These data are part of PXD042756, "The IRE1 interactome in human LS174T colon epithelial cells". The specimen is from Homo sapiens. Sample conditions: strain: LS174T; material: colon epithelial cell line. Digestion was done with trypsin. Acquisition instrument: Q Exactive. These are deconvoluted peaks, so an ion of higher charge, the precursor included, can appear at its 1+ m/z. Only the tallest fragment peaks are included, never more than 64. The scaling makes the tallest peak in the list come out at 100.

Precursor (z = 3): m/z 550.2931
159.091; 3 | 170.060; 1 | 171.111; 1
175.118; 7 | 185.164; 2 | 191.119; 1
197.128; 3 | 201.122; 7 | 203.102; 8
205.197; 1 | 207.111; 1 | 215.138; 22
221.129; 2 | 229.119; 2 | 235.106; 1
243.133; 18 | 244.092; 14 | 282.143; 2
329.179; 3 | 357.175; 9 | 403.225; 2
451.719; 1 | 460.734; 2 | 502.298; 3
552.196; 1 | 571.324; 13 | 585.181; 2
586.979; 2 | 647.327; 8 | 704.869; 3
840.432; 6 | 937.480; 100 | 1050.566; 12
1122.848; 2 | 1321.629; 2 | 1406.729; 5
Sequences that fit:
  LEIGADLPSNHVIDR (99%)
Calculated monoisotopic mass: 1647.8580 Da; Precursor error: -0.3 ppm; Protein: Protein arginine N-methyltransferase 5 (PRMT5, O14744); Residues: 206-220; Neutral mass: 1647.857 Da; Termini: one end was not made by the enzyme; Order not shown by the fragments: L1-E2, G4-D6, S9-H11, I13-D14
Fragment annotation:
* 937.480 = y8
* 215.138 = a2
* 243.133 = b2
* 244.092 = internal GAD
* 1050.566 = y9
* 357.175 = internal IGAD
* 647.327 = y12++
* 201.122 = internal DL-CO
* 175.118 = y1
* 840.432 = y7
* 1406.729 = y13
* 502.298 = y4
* 403.225 = y3
* 229.119 = internal DL
* 460.734 = y8-NH3++
* 171.111 = internal IG